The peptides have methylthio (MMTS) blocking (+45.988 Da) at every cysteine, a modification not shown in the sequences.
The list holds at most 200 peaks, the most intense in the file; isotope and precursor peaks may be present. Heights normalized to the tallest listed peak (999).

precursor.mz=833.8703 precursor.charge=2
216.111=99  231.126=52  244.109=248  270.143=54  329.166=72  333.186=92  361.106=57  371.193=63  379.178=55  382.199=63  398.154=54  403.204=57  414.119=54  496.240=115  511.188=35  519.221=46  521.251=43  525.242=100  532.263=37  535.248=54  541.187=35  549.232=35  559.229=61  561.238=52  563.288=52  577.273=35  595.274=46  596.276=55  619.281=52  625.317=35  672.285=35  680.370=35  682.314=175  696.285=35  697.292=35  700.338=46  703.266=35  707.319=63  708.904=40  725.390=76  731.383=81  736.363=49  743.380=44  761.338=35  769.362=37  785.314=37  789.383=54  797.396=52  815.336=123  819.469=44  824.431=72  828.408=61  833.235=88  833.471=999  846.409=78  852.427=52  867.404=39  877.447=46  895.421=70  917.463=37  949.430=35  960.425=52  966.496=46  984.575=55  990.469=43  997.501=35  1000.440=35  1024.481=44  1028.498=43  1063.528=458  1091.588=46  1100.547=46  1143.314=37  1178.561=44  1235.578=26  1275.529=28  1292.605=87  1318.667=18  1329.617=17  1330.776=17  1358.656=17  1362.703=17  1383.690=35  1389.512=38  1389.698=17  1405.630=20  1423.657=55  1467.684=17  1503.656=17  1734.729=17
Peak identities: 496.24 = y4 | 682.31 = y5 | 852.43 = y7 | 1063.53 = y9 | 532.26 = y9²⁺ | 1178.56 = y10 | 1292.61 = y11 | 1423.66 = y12 | 244.11 = b2 | 949.43 = y8-NH3 | 1405.63 = y12-H2O | 216.11 = a2
Sequences that fit: {"GWMNDPNGLWYDAK": 0.99}
Modified residues: none
Explained intensity: 24%
Bond coverage: 7 of 13
Protein match: beta-fructofuranosidase (SUC2, A6ZVA8)
Protein positions: 38-51
Protein's organism: Saccharomyces cerevisiae
Precursor neutral mass: 1665.726 Da
Order taken from the database: G1-W2, P6-N7, G8-L9, Y11-K14

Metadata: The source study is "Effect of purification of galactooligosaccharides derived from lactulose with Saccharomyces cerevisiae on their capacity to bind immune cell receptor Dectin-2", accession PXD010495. The origin of the sample is Saccharomyces cerevisiae. The sample was digested using trypsin. Spectra were acquired on TripleTOF 5600.